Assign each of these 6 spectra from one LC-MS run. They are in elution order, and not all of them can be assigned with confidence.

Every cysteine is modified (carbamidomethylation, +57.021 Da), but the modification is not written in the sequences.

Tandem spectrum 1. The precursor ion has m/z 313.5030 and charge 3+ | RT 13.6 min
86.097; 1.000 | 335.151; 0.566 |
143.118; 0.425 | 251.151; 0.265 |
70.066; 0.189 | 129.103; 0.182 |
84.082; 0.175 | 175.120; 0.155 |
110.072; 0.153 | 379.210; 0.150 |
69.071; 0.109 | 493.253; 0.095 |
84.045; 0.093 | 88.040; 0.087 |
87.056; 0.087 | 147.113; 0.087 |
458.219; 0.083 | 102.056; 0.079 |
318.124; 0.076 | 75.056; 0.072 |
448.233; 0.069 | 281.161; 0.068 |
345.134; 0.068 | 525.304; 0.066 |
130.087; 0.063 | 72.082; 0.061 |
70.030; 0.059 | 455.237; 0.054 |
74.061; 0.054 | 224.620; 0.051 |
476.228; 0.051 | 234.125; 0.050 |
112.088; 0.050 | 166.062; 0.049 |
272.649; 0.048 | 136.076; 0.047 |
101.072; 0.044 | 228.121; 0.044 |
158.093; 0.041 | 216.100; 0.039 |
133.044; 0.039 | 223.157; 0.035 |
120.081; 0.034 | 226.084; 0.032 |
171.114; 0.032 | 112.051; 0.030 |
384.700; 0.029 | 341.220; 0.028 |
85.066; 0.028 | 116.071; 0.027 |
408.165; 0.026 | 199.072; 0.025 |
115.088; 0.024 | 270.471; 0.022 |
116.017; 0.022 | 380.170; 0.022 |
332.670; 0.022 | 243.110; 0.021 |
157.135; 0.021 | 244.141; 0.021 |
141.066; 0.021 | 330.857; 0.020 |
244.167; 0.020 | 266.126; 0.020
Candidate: GINESYKK [60%]; else something else [40%]
Annotated peaks: y1^2 at 74.061 | immonium E-H2O at 84.045 | immonium K-NH3 at 84.082 | immonium L/I at 86.097 | immonium N at 87.056 | immonium E at 102.056 | y1-H2O at 129.103 | y1-NH3 at 130.087 | immonium Y at 136.076 | a2 at 143.118 | y1 at 147.113 | b2 at 171.114 | y6^2 at 384.700 | y4 at 525.304

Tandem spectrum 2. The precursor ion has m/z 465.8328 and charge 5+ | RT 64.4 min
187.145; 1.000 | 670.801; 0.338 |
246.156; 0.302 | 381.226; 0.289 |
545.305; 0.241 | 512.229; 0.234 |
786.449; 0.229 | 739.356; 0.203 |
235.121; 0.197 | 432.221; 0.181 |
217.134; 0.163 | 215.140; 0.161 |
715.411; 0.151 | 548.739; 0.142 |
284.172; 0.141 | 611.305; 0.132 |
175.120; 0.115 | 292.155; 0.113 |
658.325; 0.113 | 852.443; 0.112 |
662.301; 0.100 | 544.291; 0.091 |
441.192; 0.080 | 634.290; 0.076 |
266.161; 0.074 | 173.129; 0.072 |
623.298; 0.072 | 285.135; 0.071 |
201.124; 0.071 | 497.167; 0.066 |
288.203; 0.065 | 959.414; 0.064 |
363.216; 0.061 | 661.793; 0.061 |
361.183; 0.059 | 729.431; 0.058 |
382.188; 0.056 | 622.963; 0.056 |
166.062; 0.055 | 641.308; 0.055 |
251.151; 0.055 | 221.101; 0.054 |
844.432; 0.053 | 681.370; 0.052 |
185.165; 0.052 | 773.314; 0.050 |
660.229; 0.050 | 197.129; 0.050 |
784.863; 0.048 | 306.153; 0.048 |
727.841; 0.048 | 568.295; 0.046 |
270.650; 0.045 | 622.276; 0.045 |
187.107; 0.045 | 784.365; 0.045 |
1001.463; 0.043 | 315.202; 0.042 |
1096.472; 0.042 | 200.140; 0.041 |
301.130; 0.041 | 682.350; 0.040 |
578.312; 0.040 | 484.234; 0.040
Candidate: TLPFHSVIYHEDDINYPHK [90%]
Annotated peaks: a2 at 187.145 | b2-H2O at 197.129 | b2 at 215.140 | y2-H2O at 266.161 | y2 at 284.172 | y3-H2O at 363.216 | y3 at 381.226 | PFH internal at 382.188 | y4 at 544.291 | b5-H2O at 578.312 | y15^3 at 622.963 | y15^3 isotope at 623.298 | y10^2 at 634.290 | y5-NH3 at 641.308 | y5 at 658.325 | PFHSVI internal at 681.370 | y8 at 1001.463
Probable second peptide in the scan: HVGM[+15.9949]AVAGLLADAR (3+, m/z 466.25): y1 at 175.120 | y2 at 246.156 | y3 at 361.183 | y4 at 432.221 | b4 at 441.192 | b5 at 512.229 | y5 at 545.305 | y7 at 715.411 | b8 at 739.356 | y8 at 786.449 | b9 at 852.443

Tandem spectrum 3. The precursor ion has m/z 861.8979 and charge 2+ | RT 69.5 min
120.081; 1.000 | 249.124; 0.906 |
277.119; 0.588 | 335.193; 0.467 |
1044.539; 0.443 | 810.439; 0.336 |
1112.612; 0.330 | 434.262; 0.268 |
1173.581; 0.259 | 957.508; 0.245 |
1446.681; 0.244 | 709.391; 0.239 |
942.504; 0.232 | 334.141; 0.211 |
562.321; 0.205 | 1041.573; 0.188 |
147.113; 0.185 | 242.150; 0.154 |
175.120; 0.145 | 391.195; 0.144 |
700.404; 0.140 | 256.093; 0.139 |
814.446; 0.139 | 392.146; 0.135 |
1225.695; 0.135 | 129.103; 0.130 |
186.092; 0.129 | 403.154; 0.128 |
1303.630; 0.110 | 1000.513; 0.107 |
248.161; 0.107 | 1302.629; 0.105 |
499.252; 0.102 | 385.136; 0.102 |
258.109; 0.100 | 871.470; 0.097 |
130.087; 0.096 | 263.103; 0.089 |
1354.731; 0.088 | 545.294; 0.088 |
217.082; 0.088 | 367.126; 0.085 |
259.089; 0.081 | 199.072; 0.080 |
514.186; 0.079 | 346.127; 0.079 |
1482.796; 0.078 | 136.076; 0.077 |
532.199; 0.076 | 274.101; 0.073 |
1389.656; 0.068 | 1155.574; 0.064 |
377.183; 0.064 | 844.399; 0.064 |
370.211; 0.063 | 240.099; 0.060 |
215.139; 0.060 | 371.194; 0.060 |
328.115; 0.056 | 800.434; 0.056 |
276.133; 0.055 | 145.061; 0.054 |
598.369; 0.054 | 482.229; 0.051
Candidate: FEGSEESFTFQVSTK [99%]
Annotated peaks: immonium F at 120.081 | y1-H2O at 129.103 | y1-NH3 at 130.087 | GS internal at 145.061 | y1 at 147.113 | SE-H2O internal at 199.072 | SE internal at 217.082 | y2 at 248.161 | a2 at 249.124 | FQ internal at 276.133 | b2 at 277.119 | SEE-H2O internal at 328.115 | b3 at 334.141 | y3 at 335.193 | SEE internal at 346.127 | TFQ internal at 377.183 | y4 at 434.262 | y5-NH3 at 545.294 | y5 at 562.321 | y6 at 709.391 | y7 at 810.439 | y8 at 957.508 | y9 at 1044.539 | y10-H2O at 1155.574 | y10 at 1173.581 | y11 at 1302.629 | y11 isotope at 1303.630 | y12 at 1389.656 | y13 at 1446.681

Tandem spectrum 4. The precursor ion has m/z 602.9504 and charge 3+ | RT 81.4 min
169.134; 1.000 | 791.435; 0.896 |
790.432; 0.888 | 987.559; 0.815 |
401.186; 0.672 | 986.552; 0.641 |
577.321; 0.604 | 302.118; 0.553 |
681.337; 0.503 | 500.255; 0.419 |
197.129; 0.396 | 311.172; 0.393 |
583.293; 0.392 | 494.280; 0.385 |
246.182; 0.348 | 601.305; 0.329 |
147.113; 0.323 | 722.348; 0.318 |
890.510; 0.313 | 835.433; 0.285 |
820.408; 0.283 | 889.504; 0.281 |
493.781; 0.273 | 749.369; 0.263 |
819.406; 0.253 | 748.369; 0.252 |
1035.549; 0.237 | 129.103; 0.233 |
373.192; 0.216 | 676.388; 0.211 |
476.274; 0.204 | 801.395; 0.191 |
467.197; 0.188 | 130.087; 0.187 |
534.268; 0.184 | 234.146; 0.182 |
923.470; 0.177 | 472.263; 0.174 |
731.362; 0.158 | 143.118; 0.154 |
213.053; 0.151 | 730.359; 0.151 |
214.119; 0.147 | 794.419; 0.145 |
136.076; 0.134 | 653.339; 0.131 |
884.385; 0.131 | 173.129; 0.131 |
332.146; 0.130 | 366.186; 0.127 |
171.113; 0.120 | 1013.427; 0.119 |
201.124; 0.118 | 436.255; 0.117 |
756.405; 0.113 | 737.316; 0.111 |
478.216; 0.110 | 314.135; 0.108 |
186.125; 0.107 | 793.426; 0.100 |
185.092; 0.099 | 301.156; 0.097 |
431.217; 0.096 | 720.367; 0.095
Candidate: RDYVFIEFCVEDSK [90%]
Annotated peaks: y1-H2O at 129.103 | y1-NH3 at 130.087 | immonium Y at 136.076 | y1 at 147.113 | y2 at 234.146 | y3-NH3 at 332.146 | y4 at 478.216 | b4 at 534.268 | a5 at 653.339 | b5 at 681.337 | y6 at 737.316 | b6 at 794.419 | y7 at 884.385 | b7 at 923.470 | y8 at 1013.427

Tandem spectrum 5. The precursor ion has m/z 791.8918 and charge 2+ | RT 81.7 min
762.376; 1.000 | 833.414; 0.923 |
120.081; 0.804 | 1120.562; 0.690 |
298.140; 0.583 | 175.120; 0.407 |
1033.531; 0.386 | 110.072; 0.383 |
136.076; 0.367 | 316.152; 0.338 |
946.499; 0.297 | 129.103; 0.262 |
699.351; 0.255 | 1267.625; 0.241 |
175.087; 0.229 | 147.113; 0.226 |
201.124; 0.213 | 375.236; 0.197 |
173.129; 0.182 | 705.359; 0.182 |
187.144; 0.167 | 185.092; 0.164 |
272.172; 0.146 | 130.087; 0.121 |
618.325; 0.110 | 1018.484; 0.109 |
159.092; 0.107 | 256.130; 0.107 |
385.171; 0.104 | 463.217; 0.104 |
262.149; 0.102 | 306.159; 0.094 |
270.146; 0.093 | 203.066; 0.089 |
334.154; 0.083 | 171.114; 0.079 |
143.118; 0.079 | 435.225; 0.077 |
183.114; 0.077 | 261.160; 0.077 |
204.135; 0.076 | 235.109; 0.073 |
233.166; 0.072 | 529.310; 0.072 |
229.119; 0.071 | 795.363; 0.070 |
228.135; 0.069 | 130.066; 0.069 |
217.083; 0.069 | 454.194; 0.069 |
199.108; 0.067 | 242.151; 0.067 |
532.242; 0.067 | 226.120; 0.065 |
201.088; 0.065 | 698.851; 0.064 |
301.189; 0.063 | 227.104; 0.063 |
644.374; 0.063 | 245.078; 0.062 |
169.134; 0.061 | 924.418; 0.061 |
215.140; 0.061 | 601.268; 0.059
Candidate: DSLFSSLAGSQDLSR [99%]
Annotated peaks: immonium F at 120.081 | SL-CO internal at 173.129 | y1 at 175.120 | SL-H2O internal at 183.114 | SL internal at 201.124 | b2 at 203.066 | DL internal at 229.119 | LF-CO internal at 233.166 | FS internal at 235.109 | LAG internal at 242.151 | LF internal at 261.160 | y2 at 262.149 | b3-H2O at 298.140 | b3 at 316.152 | y3 at 375.236 | a4 at 435.225 | b4 at 463.217 | b5-H2O at 532.242 | y5 at 618.325 | y6 at 705.359 | y7 at 762.376 | y8 at 833.414 | y9 at 946.499 | y10 at 1033.531 | y11 at 1120.562 | y12 at 1267.625

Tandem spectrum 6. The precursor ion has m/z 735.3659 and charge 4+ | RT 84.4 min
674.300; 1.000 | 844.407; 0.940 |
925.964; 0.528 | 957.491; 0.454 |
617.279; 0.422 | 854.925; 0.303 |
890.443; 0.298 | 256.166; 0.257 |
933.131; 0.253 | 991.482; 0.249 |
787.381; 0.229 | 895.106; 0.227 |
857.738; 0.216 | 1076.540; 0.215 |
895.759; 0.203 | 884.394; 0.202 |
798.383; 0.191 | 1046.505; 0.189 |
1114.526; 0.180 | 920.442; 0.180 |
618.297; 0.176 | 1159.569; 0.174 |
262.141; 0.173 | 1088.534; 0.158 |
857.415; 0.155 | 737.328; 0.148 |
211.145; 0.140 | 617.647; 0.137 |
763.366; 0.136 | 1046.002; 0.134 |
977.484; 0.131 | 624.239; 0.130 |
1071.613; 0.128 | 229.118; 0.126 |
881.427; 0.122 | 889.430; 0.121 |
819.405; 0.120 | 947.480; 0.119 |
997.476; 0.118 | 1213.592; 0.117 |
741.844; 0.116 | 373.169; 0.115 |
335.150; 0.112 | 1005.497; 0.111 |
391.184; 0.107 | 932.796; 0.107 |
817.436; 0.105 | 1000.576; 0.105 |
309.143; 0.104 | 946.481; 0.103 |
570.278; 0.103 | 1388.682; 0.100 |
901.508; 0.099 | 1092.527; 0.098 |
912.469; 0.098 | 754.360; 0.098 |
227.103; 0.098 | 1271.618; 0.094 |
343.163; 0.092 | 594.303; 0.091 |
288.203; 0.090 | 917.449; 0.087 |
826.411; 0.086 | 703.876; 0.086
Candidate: AALLDNLHDELHAHTQAMLGLGPEEDK [99%]
Annotated peaks: PE internal at 227.103 | LD internal at 229.118 | b3 at 256.166 | y2 at 262.141 | y5^2 at 309.143 | LDN internal at 343.163 | y3-H2O at 373.169 | y3 at 391.184 | b11-H2O^2 at 594.303 | y5 at 617.279 | b17^3 at 617.647 | y6 at 674.300 | y14-H2O^2 at 754.360 | y14^2 at 763.366 | y7 at 787.381 | b15^2 at 826.411 | y8 at 844.407 | b16^2 at 890.443 | y24^3 at 895.106 | b17-NH3^2 at 917.449 | b17^2 at 925.964 | y25^3 at 932.796 | y25^3 isotope at 933.131 | y9 at 957.491 | b18^2 at 991.482 | y19^2 at 1046.002 | y19^2 isotope at 1046.505 | b20^2 at 1076.540 | y10 at 1088.534 | b10 at 1092.527 | y20^2 at 1114.526 | y11 at 1159.569 | y13 at 1388.682

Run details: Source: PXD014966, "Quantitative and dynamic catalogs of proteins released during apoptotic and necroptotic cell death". Species: Homo sapiens. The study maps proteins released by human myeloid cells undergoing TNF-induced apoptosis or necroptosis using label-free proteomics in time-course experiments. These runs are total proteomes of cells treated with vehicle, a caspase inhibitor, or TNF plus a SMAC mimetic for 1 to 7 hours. Recorded for this sample: time: 7 h; method: label-free. The enzyme used for digestion was trypsin. The spectra were recorded with HCD fragmentation.